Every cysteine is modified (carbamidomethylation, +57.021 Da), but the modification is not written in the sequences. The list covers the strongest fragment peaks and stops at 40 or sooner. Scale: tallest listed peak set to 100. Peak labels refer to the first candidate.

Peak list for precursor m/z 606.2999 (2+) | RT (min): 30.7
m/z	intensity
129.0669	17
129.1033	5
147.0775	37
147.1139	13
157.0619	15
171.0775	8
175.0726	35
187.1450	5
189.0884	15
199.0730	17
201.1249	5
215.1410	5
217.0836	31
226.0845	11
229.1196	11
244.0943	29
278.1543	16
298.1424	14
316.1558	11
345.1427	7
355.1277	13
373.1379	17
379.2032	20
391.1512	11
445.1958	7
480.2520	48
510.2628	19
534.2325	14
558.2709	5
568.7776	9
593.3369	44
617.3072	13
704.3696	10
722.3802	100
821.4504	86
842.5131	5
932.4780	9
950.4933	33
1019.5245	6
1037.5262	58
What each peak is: {"129.1033": "y1-H2O+", "147.0775": "a2+", "147.1139": "y1+", "157.0619": "b2-H2O+", "175.0726": "b2+", "187.1450": "internal-IT-CO", "189.0884": "internal-SE-CO", "199.0730": "internal-SE-H2O", "201.1249": "internal-EV-CO", "215.1410": "internal-IT", "217.0836": "internal-SE", "229.1196": "internal-EV", "244.0943": "b3-H2O+", "278.1543": "y2+", "373.1379": "b4-H2O+", "379.2032": "y3+", "391.1512": "b4+", "445.1958": "internal-SEVE", "480.2520": "y4+", "510.2628": "y9-H2O++", "593.3369": "y5+", "704.3696": "y6-H2O+", "722.3802": "y6+", "821.4504": "y7+", "932.4780": "y8-H2O+", "950.4933": "y8+", "1019.5245": "y9-H2O+", "1037.5262": "y9+"}
Putative IDs:
1. SSSEVEITTMK 0.99
Mods: none
Theoretical neutral mass: 1210.5751 Da
Error: +8.4 ppm
Protein's organism: Homo sapiens
Residues the ladder does not order: none

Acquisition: In terms of species, the sample is from Homo sapiens. Digest: trypsin. The data were collected using HCD fragmentation.